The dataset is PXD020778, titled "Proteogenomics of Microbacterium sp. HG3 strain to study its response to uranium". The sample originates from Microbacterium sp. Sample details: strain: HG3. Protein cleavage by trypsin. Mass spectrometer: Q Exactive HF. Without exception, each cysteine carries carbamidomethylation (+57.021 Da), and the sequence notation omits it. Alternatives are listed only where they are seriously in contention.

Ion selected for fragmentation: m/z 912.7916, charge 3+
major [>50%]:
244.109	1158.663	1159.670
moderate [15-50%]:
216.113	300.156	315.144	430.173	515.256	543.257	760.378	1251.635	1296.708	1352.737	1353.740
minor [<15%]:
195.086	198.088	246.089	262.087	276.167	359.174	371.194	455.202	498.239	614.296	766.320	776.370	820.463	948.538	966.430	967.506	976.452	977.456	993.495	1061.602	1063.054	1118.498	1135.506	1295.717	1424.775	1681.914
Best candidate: GWADLAAQGWADAAGHPIQYANLAIR
Confidence: fairly high, 90%
Calculated monoisotopic mass: 2735.3568 Da
Bond coverage: 11 of 25
Precursor neutral mass: 2735.353 Da
Order not shown by the fragments: G1-W2, A7-A14, Y20-R26
Ion assignments: internal-GH at 195.09, a2 at 216.11, b2 at 244.11, internal-ADL at 300.16, b3 at 315.14, internal-ADLA at 371.19, b4 at 430.17, b5 at 543.26, b6 at 614.30, y7 at 820.46, y8 at 948.54, y9 at 1061.60, y10 at 1158.66, y10 13C at 1159.67, y11 at 1295.72, y12 at 1352.74, y12 13C at 1353.74